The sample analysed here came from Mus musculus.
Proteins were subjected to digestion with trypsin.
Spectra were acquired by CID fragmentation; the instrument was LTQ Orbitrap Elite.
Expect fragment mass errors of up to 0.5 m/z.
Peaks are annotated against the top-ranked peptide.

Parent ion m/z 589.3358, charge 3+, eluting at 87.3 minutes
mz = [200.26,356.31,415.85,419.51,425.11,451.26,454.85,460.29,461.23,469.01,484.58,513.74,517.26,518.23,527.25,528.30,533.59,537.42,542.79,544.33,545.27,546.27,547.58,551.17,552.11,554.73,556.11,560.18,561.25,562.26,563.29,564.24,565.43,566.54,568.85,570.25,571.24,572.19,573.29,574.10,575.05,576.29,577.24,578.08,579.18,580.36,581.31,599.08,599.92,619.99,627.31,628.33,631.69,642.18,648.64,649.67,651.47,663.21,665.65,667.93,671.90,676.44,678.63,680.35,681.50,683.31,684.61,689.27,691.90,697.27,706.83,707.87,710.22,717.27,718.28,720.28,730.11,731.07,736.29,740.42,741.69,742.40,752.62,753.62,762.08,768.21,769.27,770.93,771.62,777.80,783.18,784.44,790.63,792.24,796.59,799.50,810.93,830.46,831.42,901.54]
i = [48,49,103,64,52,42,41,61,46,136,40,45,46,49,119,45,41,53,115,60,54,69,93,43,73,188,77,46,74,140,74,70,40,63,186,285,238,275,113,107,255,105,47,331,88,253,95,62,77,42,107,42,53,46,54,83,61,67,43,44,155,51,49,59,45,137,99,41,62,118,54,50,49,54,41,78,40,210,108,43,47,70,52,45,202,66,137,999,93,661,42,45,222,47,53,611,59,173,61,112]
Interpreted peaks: 570.25 (y_4); 683.31 (y_5); 830.46 (y_6); 415.85 (y_6²⁺); 901.54 (y_7); 777.80 (y_13²⁺); 752.62 (b_7); 469.01 (b_9²⁺); 831.42 (y_6 M+1)
First choice: VLGK[+57.0215]LPSLAFLYMEK
Confidence in the match: 45%
Competing matches: [+57.0215]-VLGKLPSLAFLYMEK (confidence 25%); something unlisted (confidence 30%)